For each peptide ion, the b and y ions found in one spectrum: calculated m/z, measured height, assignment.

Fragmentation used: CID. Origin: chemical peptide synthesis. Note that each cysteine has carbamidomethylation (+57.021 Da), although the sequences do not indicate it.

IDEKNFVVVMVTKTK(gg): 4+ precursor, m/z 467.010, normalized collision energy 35
229.118 6 b2
230.810 11 y5^3
245.653 1 y3^2
261.156 8 y1
274.490 1 y6^3
296.177 2 y4^2
307.513 5 y7^3
340.535 11 y8^3
345.711 7 y5^2
358.161 3 b3
362.203 7 y2
373.558 3 y9^3
374.187 9 b6^2
411.231 27 y6^2
422.581 4 y10^3
423.721 37 b7^2
460.765 9 y7^2
473.256 4 b8^2
486.256 2 b4
490.298 9 y3
501.946 7 b13^3
503.294 3 y12^3
510.300 61 y8^2
522.790 18 b9^2
535.629 3 b14^3
546.308 19 y13^3
559.834 6 y9^2
584.650 100 y14^3
588.310 12 b10^2
591.346 38 y4
600.299 6 b5
633.368 2 y10^2
637.844 3 b11^2
688.368 3 b12^2
690.414 28 y5
747.367 16 b6
818.958 1 y13^2
821.455 20 y6
846.436 9 b7
920.523 2 y7
945.504 5 b8
1044.572 1 b9

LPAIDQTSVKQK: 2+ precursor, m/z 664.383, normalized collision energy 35
211.144 3 b2
275.171 5 y2
282.181 12 b3
395.265 5 b4
403.266 8 y3
467.254 2 y8^2
502.335 4 y4
510.292 16 b5
523.796 7 y9^2
527.301 1 b10^2
559.314 16 y10^2
589.367 9 y5
591.330 8 b11^2
607.841 100 y11^2
638.351 5 b6
690.414 10 y6
739.398 3 b7
818.473 21 y7
826.430 2 b8
925.499 8 b9
933.500 37 y8
1046.584 14 y9
1053.594 10 b10
1117.621 17 y10
1181.652 6 b11
1214.674 2 y11

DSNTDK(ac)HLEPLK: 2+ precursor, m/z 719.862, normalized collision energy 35
260.197 3 y2
357.250 60 y3
418.157 5 b4
453.774 3 y7^2
486.292 19 y4
511.287 1 y8^2
533.184 5 b5
561.811 11 y9^2
590.267 3 b10^2
599.376 17 y5
618.833 23 y10^2
646.810 4 b11^2
662.349 52 y11^2
703.289 7 b6
736.435 24 y6
840.348 15 b7
906.541 28 y7
953.432 32 b8
1021.568 23 y8
1082.475 100 b9
1122.615 13 y9
1179.528 2 b10
1236.658 2 y10
1292.612 20 b11

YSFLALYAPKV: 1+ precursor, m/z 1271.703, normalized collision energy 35
398.171 5 b3
414.271 19 y4
511.255 9 b4
577.334 43 y5
582.292 28 b5
690.419 20 y6
695.376 47 b6
761.456 20 y7
858.440 47 b7
874.540 14 y8
929.477 100 b8
1021.608 20 y9
1026.530 8 b9
1108.640 5 y10
1154.625 44 b10

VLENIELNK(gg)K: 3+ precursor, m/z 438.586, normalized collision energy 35
147.113 1 y1
213.160 24 b2
252.150 2 y3^2
308.692 14 y4^2
342.202 3 b3
373.214 4 y5^2
389.251 5 y2
429.756 5 y6^2
456.245 11 b4
486.777 11 y7^2
503.294 29 y3
551.299 100 y8^2
569.329 19 b5
584.322 2 b9^2
607.841 53 y9^2
616.378 39 y4
698.372 14 b6
745.420 10 y5
858.504 1 y6

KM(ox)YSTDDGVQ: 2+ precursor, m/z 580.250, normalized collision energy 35
246.145 1 y2
276.138 2 b2
303.166 3 y3
418.193 4 y4
439.201 9 b3
457.682 3 b8^2
507.216 8 b9^2
526.233 5 b4
533.220 4 y5
627.281 4 b5
634.268 3 y6
721.300 7 y7
742.308 5 b6
857.335 6 b7
884.363 5 y8
914.356 7 b8
1013.424 100 b9

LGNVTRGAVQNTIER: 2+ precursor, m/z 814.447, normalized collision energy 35
285.156 9 b3
304.162 3 y2
384.224 5 b4
385.219 3 b8^2
417.246 5 y3
485.272 4 b5
494.265 3 y9^2
498.783 3 b10^2
518.293 9 y4
555.804 3 b11^2
572.315 6 y10^2
606.328 8 b12^2
622.839 9 y11^2
632.336 15 y5
641.373 23 b6
662.870 1 b13^2
672.373 8 y12^2
698.394 5 b7
727.392 4 b14^2
729.395 8 y13^2
757.905 6 y14^2
760.395 27 y6
769.432 14 b8
859.463 24 y7
868.500 30 b9
930.500 16 y8
987.522 100 y9
996.559 27 b10
1110.601 18 b11
1211.649 14 b12
1324.733 13 b13
1453.776 54 b14

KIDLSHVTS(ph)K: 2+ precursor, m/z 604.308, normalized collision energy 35
242.186 40 b2
279.168 5 b5^2
314.111 7 y2
326.147 6 y5^2
347.698 6 b6^2
357.213 29 b3
369.663 3 y6^2
397.232 12 b7^2
415.159 7 y3
426.205 21 y7^2
447.756 20 b8^2
470.297 36 b4
483.718 21 y8^2
514.227 23 y4
531.255 33 b9^2
540.260 80 y9^2
557.329 100 b5
651.286 30 y5
694.388 26 b6
738.318 33 y6
793.457 34 b7
851.402 32 y7
894.504 22 b8
966.429 22 y8
1061.503 25 b9
1079.513 23 y9

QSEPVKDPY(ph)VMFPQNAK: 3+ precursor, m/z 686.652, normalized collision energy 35
216.098 4 b2
279.156 7 y5^2
332.193 3 y3
345.140 3 b3
352.690 14 y6^2
418.210 6 y7^2
441.222 4 b8^2
442.193 3 b4
460.251 3 y4
467.744 3 y8^2
541.262 9 b5
557.304 83 y5
562.737 5 b9^2
589.259 4 y9^2
612.271 21 b10^2
637.786 100 y10^2
669.357 63 b6
677.791 35 b11^2
695.299 3 y11^2
704.373 53 y6
751.325 15 b12^2
759.347 11 y12^2
784.384 9 b7
799.852 1 b13^2
808.881 4 y13^2
835.413 30 y7
857.407 29 y14^2
863.881 1 b14^2
920.902 1 b15^2
921.928 7 y15^2
934.482 9 y8
956.421 9 b16^2
965.444 98 y16^2
1177.511 1 y9
1223.534 2 b10
1354.575 1 b11